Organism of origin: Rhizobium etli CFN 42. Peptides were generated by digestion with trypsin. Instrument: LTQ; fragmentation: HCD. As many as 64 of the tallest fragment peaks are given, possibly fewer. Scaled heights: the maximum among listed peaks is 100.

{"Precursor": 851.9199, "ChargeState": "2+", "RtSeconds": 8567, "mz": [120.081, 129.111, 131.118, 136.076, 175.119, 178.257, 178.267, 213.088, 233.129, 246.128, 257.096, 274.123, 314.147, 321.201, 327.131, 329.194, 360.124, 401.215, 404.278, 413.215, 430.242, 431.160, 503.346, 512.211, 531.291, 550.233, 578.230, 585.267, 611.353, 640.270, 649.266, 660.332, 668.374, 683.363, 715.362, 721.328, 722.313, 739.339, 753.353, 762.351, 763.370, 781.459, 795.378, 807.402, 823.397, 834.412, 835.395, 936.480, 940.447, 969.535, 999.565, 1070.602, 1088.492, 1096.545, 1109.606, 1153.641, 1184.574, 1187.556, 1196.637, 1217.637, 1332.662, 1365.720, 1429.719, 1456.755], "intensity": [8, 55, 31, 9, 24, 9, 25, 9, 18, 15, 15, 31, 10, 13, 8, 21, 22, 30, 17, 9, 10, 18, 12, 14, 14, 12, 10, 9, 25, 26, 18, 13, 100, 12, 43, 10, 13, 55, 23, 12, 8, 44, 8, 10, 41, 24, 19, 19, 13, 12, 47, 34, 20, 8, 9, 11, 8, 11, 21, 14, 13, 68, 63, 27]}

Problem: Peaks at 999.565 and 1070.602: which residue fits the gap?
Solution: The gap is 71.037, which matches alanine (A), residue mass 71.037.

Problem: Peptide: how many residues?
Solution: 15 residues long.

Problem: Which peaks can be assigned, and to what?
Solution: 120.081 -> F immonium, 175.119 -> y1, 246.128 -> a2, 274.123 -> b2, 360.124 -> PDM[+15.9949] internal, 401.215 -> y3, 431.160 -> PDM[+15.9949]A internal, 578.230 -> PDM[+15.9949]AF internal, 611.353 -> y5, 649.266 -> PDM[+15.9949]AFA internal, 668.374 -> y6, 683.363 -> y13-CH4SO^2, 715.362 -> y13^2, 781.459 -> y7, 795.378 -> y14^2, 999.565 -> y9, 1070.602 -> y10, 1153.641 -> y11-CH4SO, 1217.637 -> y11, 1332.662 -> y12, 1365.720 -> y13-CH4SO, 1429.719 -> y13

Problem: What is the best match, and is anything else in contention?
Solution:
1. LC[+57.0215]PDM[+15.9949]AFAIGPLPER (confidence 0.99)

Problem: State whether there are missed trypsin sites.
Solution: None present.